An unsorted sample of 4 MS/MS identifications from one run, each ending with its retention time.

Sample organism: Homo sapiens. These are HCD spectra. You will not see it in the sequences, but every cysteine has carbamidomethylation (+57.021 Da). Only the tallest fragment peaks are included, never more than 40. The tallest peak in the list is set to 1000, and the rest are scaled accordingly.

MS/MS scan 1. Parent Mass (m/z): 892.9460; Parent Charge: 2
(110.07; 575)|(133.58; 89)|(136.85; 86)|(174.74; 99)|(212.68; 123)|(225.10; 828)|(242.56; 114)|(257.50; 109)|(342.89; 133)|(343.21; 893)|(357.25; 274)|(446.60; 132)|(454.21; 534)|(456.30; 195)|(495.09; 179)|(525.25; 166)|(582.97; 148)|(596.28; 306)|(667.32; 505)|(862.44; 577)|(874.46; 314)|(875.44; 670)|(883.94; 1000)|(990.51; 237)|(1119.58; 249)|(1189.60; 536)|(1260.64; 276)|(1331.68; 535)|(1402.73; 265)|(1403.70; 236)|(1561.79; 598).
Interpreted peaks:
m/z 343.21: y3
m/z 456.30: y4
m/z 862.44: y8
m/z 990.51: y9
m/z 1189.60: y11
m/z 1260.64: y12
m/z 1331.68: y13
m/z 1402.73: y14
m/z 225.10: b2
m/z 454.21: b5
m/z 525.25: b6
m/z 596.28: b7
m/z 667.32: b8
m/z 883.94: parent-H2O++
m/z 110.07: imm(H)
Best hit: HSSAAAAAQQGGYEIPAR - 99%
RT: 33.6 min

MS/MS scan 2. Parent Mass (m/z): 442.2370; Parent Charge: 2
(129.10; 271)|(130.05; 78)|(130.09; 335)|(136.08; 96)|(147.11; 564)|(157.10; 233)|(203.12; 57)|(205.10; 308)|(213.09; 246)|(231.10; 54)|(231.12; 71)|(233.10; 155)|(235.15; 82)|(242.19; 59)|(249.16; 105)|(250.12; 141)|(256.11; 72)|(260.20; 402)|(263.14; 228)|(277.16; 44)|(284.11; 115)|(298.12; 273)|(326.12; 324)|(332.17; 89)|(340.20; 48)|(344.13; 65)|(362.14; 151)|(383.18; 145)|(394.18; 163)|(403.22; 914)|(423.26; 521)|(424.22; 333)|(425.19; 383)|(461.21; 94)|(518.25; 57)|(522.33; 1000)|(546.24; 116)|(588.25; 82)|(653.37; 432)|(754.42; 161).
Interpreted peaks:
m/z 147.11: y1
m/z 260.20: y2
m/z 423.26: y3
m/z 522.33: y4
m/z 653.37: y5
m/z 754.42: y6
m/z 130.05: b1
m/z 231.10: b2
m/z 362.14: b3
m/z 461.21: b4
m/z 129.10: y1-H2O
m/z 130.09: y1-NH3
m/z 242.19: y2-H2O
m/z 213.09: b2-H2O
m/z 344.13: b3-H2O
m/z 203.12: internal MV-CO
m/z 205.10: internal TM-CO
m/z 231.12: internal MV
m/z 233.10: internal TM
m/z 235.15: internal VY-CO
m/z 249.16: internal YI-CO
m/z 263.14: internal VY
m/z 277.16: internal YI
m/z 332.17: internal TMV
m/z 394.18: internal MVY
m/z 136.08: imm(Y)
Best hit: [Acetyl]-STMVYIK - 99%
RT: 46.4 min

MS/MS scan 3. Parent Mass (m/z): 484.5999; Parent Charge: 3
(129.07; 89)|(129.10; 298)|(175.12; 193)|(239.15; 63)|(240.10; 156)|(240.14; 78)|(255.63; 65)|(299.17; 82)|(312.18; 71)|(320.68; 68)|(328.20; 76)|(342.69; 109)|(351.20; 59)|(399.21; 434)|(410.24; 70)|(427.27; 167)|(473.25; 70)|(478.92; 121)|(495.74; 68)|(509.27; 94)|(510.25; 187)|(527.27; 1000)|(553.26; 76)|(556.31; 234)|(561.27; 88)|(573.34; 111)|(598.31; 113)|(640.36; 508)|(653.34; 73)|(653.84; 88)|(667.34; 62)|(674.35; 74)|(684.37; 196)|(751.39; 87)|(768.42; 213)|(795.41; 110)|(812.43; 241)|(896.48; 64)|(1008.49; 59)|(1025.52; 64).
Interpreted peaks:
m/z 175.12: y1
m/z 312.18: y2
m/z 399.21: y3
m/z 527.27: y4
m/z 640.36: y5
m/z 320.68: y5++
m/z 768.42: y6
m/z 896.48: y7
m/z 1025.52: y8
m/z 598.31: y10++
m/z 328.20: b3
m/z 427.27: b4
m/z 556.31: b5
m/z 684.37: b6
m/z 342.69: b6++
m/z 812.43: b7
m/z 509.27: y4-H2O
m/z 510.25: y4-NH3
m/z 255.63: y4-NH3++
m/z 751.39: y6-NH3
m/z 1008.49: y8-NH3
m/z 653.34: y11-H2O++
m/z 653.84: y11-NH3++
m/z 239.15: b2-H2O
m/z 240.14: b2-NH3
m/z 410.24: b4-NH3
m/z 795.41: b7-NH3
m/z 478.92: parent-NH3+++
m/z 299.17: internal QAV
Best hit: KQAVEQQIQSHR - 99%
RT: 24.7 min

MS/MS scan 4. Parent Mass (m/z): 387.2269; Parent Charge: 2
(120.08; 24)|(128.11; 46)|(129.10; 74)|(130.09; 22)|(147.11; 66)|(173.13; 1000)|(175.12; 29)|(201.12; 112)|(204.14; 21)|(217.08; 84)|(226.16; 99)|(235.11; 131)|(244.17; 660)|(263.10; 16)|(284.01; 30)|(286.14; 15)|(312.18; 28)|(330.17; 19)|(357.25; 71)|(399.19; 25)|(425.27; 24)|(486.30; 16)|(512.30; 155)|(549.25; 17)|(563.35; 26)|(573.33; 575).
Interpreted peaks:
m/z 147.11: y1
m/z 244.17: y2
m/z 357.25: y3
m/z 486.30: y4
m/z 573.33: y5
m/z 201.12: b2
m/z 129.10: y1-H2O
m/z 130.09: y1-NH3
m/z 226.16: y2-H2O
m/z 399.19: b4-H2O
m/z 173.13: a2
m/z 217.08: internal SE
m/z 330.17: internal ISE
Best hit: SISEIPK - 90%; else SLSELPK - 5%
RT: 32.2 min